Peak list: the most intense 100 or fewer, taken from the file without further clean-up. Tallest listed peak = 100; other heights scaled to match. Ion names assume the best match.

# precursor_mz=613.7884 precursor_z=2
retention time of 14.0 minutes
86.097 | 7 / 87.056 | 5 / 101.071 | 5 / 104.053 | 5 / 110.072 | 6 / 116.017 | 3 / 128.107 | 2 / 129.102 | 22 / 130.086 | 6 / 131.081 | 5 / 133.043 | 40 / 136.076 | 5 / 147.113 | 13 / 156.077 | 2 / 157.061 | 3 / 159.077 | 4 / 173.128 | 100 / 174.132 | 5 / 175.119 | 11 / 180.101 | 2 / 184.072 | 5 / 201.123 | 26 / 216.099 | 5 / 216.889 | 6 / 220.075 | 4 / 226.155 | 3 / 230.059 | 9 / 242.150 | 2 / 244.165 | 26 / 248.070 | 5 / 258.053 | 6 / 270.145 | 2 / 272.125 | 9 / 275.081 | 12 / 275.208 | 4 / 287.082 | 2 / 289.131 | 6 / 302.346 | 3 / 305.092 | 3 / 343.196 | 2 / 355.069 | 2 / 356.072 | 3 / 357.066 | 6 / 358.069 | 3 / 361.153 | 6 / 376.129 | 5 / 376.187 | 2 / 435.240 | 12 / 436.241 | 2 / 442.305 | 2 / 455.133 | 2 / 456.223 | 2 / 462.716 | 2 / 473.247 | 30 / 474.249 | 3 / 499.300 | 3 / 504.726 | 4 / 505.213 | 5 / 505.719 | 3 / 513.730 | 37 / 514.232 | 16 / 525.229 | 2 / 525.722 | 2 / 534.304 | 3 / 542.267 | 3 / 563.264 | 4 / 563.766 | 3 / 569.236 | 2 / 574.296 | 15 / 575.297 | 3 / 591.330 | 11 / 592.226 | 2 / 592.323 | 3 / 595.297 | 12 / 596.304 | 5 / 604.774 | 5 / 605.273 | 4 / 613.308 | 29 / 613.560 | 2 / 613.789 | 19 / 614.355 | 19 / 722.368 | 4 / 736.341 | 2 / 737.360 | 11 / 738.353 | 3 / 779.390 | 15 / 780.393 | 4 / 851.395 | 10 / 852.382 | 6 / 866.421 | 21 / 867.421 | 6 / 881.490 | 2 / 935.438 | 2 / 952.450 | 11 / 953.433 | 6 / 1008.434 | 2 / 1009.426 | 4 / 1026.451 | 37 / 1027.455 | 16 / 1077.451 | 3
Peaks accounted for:
y1 +K 147.113
y2 +K 275.208
y3 +C[Carbamidomethyl] 435.240
y4 +V 534.304
y5 +G 591.330
y6 +M 722.368
y7 +G 779.390
y8 +S 866.421
y9 +C[Carbamidomethyl] 1026.451
y9^2+ 513.730
y10^2+ +V 563.264
b2 +TV 201.123
b3 +C[Carbamidomethyl] 361.153
y1-H2O 129.102
y1-NH3 130.086
y5-NH3 574.296
y9-H2O 1008.434
y9-NH3 1009.426
y9-H2O^2+ 504.726
a2 173.128
p^2+ 613.789
internal-C[Carbamidomethyl]S-CO 220.075
internal-C[Carbamidomethyl]S-H2O 230.059
internal-C[Carbamidomethyl]S 248.070
internal-C[Carbamidomethyl]SG-H2O 287.082
internal-C[Carbamidomethyl]K 289.131
internal-C[Carbamidomethyl]SG 305.092
imm M 104.053
imm C(cam) 133.043
a2 isotope 174.132
y3 isotope 436.241
y9^2+ isotope 514.232
y10^2+ isotope 563.766
y5-NH3 isotope 575.297
y7 isotope 780.393
y8 isotope 867.421
y9 isotope 1027.455
Proposed sequence: TVC[Carbamidomethyl]SGMGVC[Carbamidomethyl]KK 0.99
Formula: C48H87N15O16S3; Mass error: +0.4 ppm; Share of listed intensity explained: 58%; Backbone bonds with an ion: 10 of 10; Protein: High cysteine membrane protein Group 2/ EGF family protein (QR46_4602, A0A132NNR9); Location: 725-735; Taxon: Giardia duodenalis; Residues whose order the peaks leave open: none

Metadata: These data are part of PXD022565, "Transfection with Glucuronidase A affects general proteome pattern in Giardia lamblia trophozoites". Taxon: Giardia duodenalis assemblage B. Recorded for this sample: strain: WBC6; material: trophozoites; genotype: wild type (untransfected); medium: modified TYI-S-33. Protein cleavage by trypsin. Instrument = Q Exactive HF; fragmentation = HCD.